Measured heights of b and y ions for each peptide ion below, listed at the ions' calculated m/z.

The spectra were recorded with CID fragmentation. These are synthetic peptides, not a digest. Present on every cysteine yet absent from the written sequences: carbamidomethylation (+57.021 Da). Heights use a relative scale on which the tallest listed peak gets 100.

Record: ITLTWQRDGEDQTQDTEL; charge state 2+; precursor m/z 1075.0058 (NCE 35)
{328.223, 5} b3
{362.192, 3} y3
{429.271, 2} b4
{477.219, 4} y4
{600.804, 2} b10(2+)
{605.278, 11} y5
{615.350, 3} b5
{658.318, 3} b11(2+)
{703.805, 4} y12(2+)
{706.325, 14} y6
{722.347, 3} b12(2+)
{743.409, 9} b6
{767.834, 3} y13(2+)
{772.871, 5} b13(2+)
{834.384, 10} y7
{836.900, 12} b14(2+)
{860.874, 9} y14(2+)
{894.413, 25} b15(2+)
{899.510, 33} b7
{911.398, 19} y15(2+)
{944.937, 61} b16(2+)
{949.411, 15} y8
{967.940, 18} y16(2+)
{1009.458, 100} b17(2+)
{1014.537, 37} b8
{1018.464, 22} y17(2+)
{1135.475, 15} y10
{1200.601, 44} b10
{1250.502, 10} y11
{1315.628, 29} b11
{1406.603, 19} y12
{1443.686, 49} b12
{1534.662, 12} y13
{1544.734, 26} b13
{1672.792, 25} b14
{1720.741, 8} y14
{1787.819, 4} b15
{1821.789, 1} y15
{1888.867, 3} b16

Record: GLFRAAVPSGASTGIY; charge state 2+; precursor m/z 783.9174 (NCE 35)
{453.234, 1} y4
{474.282, 1} b4
{540.266, 3} y5
{557.804, 2} b12(2+)
{608.328, 2} b13(2+)
{616.357, 8} b6
{636.838, 15} b14(2+)
{668.325, 1} y7
{693.380, 47} b15(2+)
{698.865, 1} y14(2+)
{715.425, 100} b7
{755.357, 4} y8
{812.478, 1} b8
{852.410, 91} y9
{899.510, 2} b9
{951.478, 7} y10
{1027.568, 7} b11
{1114.600, 3} b12
{1215.648, 3} b13
{1272.670, 3} b14

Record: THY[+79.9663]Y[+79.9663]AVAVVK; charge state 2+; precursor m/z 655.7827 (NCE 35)
{239.114, 27} b2
{246.181, 26} y2
{258.181, 2} y5(2+)
{293.700, 7} y6(2+)
{345.250, 27} y3
{398.609, 3} b5(2+)
{415.215, 2} y7(2+)
{416.287, 33} y4
{448.143, 5} b6(2+)
{482.144, 40} b3
{483.662, 32} b7(2+)
{515.355, 8} y5
{533.196, 11} b8(2+)
{536.729, 5} y8(2+)
{582.730, 7} b9(2+)
{586.392, 8} y6
{605.259, 65} y9(2+)
{725.173, 9} b4
{796.210, 19} b5
{829.422, 19} y7
{895.279, 52} b6
{966.316, 79} b7
{1065.384, 88} b8
{1072.452, 100} y8
{1164.453, 53} b9

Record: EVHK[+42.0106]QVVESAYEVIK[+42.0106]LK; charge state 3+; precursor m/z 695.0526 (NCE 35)
{229.118, 3} b2
{260.197, 13} y2
{382.208, 3} b6(2+)
{430.302, 75} y3
{431.743, 23} b7(2+)
{467.784, 16} y7(2+)
{496.264, 8} b8(2+)
{503.303, 4} y8(2+)
{536.283, 3} b4
{539.780, 12} b9(2+)
{543.386, 64} y4
{546.819, 6} y9(2+)
{575.299, 53} b10(2+)
{611.340, 5} y10(2+)
{642.455, 52} y5
{656.830, 29} b11(2+)
{660.874, 6} y11(2+)
{664.341, 8} b5
{721.352, 54} b12(2+)
{763.410, 18} b6
{770.886, 41} b13(2+)
{771.497, 100} y6
{774.438, 2} y13(2+)
{827.428, 70} b14(2+)
{859.490, 2} y14(2+)
{862.478, 12} b7
{912.481, 67} b15(2+)
{928.020, 1} y15(2+)
{934.561, 80} y7
{969.023, 97} b16(2+)
{977.554, 2} y16(2+)
{991.521, 8} b8
{1005.598, 9} y8
{1078.553, 2} b9
{1092.630, 10} y9
{1149.590, 7} b10
{1221.672, 6} y10
{1312.653, 2} b11

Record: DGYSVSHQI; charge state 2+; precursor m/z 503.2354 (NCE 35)
{173.056, 2} b2
{242.629, 3} y4(2+)
{260.160, 4} y2
{292.164, 1} y5(2+)
{336.119, 37} b3
{397.219, 14} y3
{417.211, 25} y7(2+)
{423.151, 22} b4
{437.688, 11} b8(2+)
{445.722, 2} y8(2+)
{484.251, 100} y4
{522.219, 12} b5
{583.320, 35} y5
{609.251, 6} b6
{670.352, 99} y6
{746.310, 6} b7
{833.415, 4} y7
{874.369, 9} b8

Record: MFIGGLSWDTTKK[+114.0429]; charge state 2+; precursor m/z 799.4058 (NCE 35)
{261.156, 6} y1
{279.116, 18} b2
{389.251, 9} y2
{392.200, 7} b3
{449.222, 4} b4
{490.298, 15} y3
{506.243, 9} b5
{546.788, 12} y8(2+)
{575.299, 7} y9(2+)
{591.346, 39} y4
{603.809, 23} y10(2+)
{619.327, 26} b6
{660.351, 77} y11(2+)
{669.332, 12} b12(2+)
{706.373, 38} y5
{733.886, 28} y12(2+)
{892.452, 53} y6
{979.484, 100} y7
{1007.466, 15} b9
{1092.568, 19} y8
{1108.513, 7} b10
{1149.590, 25} y9
{1206.611, 72} y10
{1209.561, 4} b11
{1319.695, 10} y11
{1337.656, 10} b12

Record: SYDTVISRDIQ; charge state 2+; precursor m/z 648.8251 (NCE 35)
{251.103, 3} b2
{260.160, 5} y2
{366.130, 5} b3
{375.187, 4} y3
{415.740, 1} y7(2+)
{461.735, 1} b8(2+)
{467.177, 8} b4
{519.249, 11} b9(2+)
{523.777, 2} y9(2+)
{531.289, 20} y4
{566.246, 32} b5
{575.791, 22} b10(2+)
{618.321, 44} y5
{679.330, 13} b6
{731.405, 87} y6
{766.362, 7} b7
{830.473, 11} y7
{922.463, 14} b8
{931.521, 7} y8
{1037.490, 22} b9
{1046.548, 9} y9
{1150.574, 100} b10

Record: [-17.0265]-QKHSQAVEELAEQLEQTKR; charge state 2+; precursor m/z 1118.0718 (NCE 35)
{377.193, 2} b3
{404.262, 9} y3
{464.225, 7} b4
{532.320, 31} y4
{592.284, 14} b5
{602.801, 1} b11(2+)
{608.338, 2} y10(2+)
{661.363, 30} y5
{663.321, 23} b6
{731.352, 2} b13(2+)
{762.389, 35} b7
{774.447, 40} y6
{787.894, 2} b14(2+)
{822.434, 2} y14(2+)
{886.463, 14} y15(2+)
{891.432, 30} b8
{902.505, 66} y7
{916.445, 1} b16(2+)
{929.979, 38} y16(2+)
{966.969, 4} b17(2+)
{998.508, 95} y17(2+)
{1020.474, 37} b9
{1031.016, 3} b18(2+)
{1031.548, 78} y8
{1062.556, 1} y18(2+)
{1102.585, 85} y9
{1133.559, 31} b10
{1204.596, 34} b11
{1215.669, 80} y10
{1333.638, 38} b12
{1344.712, 70} y11
{1461.697, 18} b13
{1473.754, 100} y12
{1572.823, 51} y13
{1574.781, 32} b14
{1643.860, 44} y14
{1703.823, 19} b15
{1771.918, 10} y15
{1831.882, 8} b16
{1858.950, 16} y16
{1932.930, 4} b17

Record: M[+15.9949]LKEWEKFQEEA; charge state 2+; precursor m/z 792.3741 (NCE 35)
{261.127, 10} b2
{348.140, 5} y3
{389.222, 10} b3
{476.199, 6} y4
{518.264, 29} b4
{533.746, 6} y8(2+)
{554.778, 3} b8(2+)
{618.808, 16} b9(2+)
{623.267, 6} y5
{662.314, 49} y10(2+)
{683.329, 54} b10(2+)
{704.344, 22} b5
{718.856, 5} y11(2+)
{747.850, 100} b11(2+)
{751.362, 57} y6
{833.386, 46} b6
{880.405, 24} y7
{961.481, 25} b7
{1066.484, 36} y8
{1108.550, 25} b8
{1195.527, 36} y9
{1236.608, 14} b9
{1323.622, 8} y10
{1365.651, 3} b10

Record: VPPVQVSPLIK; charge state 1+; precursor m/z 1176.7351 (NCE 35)
{393.250, 2} b4
{470.334, 15} y4
{521.308, 25} b5
{557.366, 19} y5
{620.377, 16} b6
{656.434, 11} y6
{707.409, 22} b7
{784.493, 7} y7
{804.461, 4} b8
{883.561, 4} y8
{917.545, 17} b9
{980.614, 33} y9
{1030.630, 100} b10
{1077.667, 37} y10

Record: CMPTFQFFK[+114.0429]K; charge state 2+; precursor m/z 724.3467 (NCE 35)
{292.078, 9} b2
{389.251, 7} y2
{490.179, 1} b4
{536.319, 8} y3
{578.811, 100} y8(2+)
{637.247, 3} b5
{644.331, 4} y9(2+)
{651.294, 2} b9(2+)
{683.388, 15} y4
{765.306, 4} b6
{811.446, 12} y5
{912.374, 3} b7
{958.515, 7} y6
{1059.562, 5} y7
{1156.615, 64} y8
{1301.581, 5} b9

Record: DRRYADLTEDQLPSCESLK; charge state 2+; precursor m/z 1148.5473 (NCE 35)
{560.773, 2} b9(2+)
{618.286, 1} b10(2+)
{636.302, 1} y5
{662.337, 6} b5
{760.369, 12} y13(2+)
{777.364, 17} b6
{787.384, 1} b13(2+)
{820.387, 19} y7
{830.900, 1} b14(2+)
{890.448, 1} b7
{910.915, 1} b15(2+)
{933.471, 6} y8
{934.933, 3} y16(2+)
{975.437, 15} b16(2+)
{991.496, 1} b8
{1018.953, 4} b17(2+)
{1061.530, 38} y9
{1075.495, 29} b18(2+)
{1091.034, 100} y18(2+)
{1120.538, 14} b9
{1176.557, 10} y10
{1235.565, 32} b10
{1305.599, 1} y11
{1363.624, 1} b11
{1406.647, 3} y12
{1476.708, 4} b12
{1519.731, 30} y13
{1634.758, 1} y14
{1868.858, 1} y16

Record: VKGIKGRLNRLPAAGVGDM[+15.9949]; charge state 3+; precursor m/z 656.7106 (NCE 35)
{228.171, 3} b2
{281.080, 1} y2
{338.102, 2} y3
{494.192, 1} y5
{526.371, 2} b5
{561.865, 2} b10(2+)
{565.229, 1} y6
{618.407, 8} b11(2+)
{636.266, 39} y7
{702.452, 7} b13(2+)
{721.880, 5} y14(2+)
{733.319, 2} y8
{737.970, 5} b14(2+)
{739.494, 1} b7
{766.481, 9} b15(2+)
{785.928, 12} y15(2+)
{816.015, 34} b16(2+)
{842.470, 5} y16(2+)
{844.526, 16} b17(2+)
{846.403, 1} y9
{852.578, 3} b8
{870.981, 100} y17(2+)
{902.039, 57} b18(2+)
{935.028, 2} y18(2+)